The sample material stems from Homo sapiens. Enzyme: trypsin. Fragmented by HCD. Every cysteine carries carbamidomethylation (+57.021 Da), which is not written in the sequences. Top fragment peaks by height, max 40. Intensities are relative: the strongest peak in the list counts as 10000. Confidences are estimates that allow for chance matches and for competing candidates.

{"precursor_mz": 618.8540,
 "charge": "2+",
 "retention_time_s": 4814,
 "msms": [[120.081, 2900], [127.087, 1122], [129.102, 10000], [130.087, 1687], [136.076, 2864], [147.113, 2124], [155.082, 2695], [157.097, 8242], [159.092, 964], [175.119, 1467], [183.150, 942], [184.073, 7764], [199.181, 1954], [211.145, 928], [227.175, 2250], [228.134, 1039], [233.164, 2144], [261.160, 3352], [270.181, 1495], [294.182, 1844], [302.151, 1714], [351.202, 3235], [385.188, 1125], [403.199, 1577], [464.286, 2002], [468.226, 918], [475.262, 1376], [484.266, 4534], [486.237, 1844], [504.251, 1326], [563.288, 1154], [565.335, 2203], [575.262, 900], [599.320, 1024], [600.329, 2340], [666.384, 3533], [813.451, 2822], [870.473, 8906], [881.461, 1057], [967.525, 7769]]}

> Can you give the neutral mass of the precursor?
1235.693 Da [(m/z − 1.00728) × 2].

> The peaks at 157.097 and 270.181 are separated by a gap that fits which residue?
The gap comes to 113.084. The residue that fits is leucine or isoleucine (L/I), residue mass 113.084.

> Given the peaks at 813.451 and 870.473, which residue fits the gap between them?
That is a gap of 57.022, so it matches glycine (G) (residue mass 57.021).

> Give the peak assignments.
129.10  a1
870.47  y8
157.10  b1
967.53  y9
484.27  y9(2+)
666.38  y6
351.20  y3
120.08  imm F
813.45  y7
155.08  internal PG
565.34  y5
147.11  y1
464.29  y4
294.18  y2
302.15  internal PGF
130.09  y1-NH3
403.20  internal PGFT
270.18  b2
475.26  y9-H2O(2+)
127.09  internal PG-CO
183.15  internal LP-CO
211.15  internal LP

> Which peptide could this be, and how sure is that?
[+43.0058]-LLPGFTTLGFK
Confidence in the match: 99%

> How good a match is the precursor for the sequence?
The theoretical m/z is 618.8530, which gives an error of +1.6 ppm.

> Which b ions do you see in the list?
b1 and b2.

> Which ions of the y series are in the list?
y1, y2, y3, y4, y5, y6, y7, y8 and y9.

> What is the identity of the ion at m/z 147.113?
What appears at m/z 147.113 is y1, namely the last residue (K), charge 1+.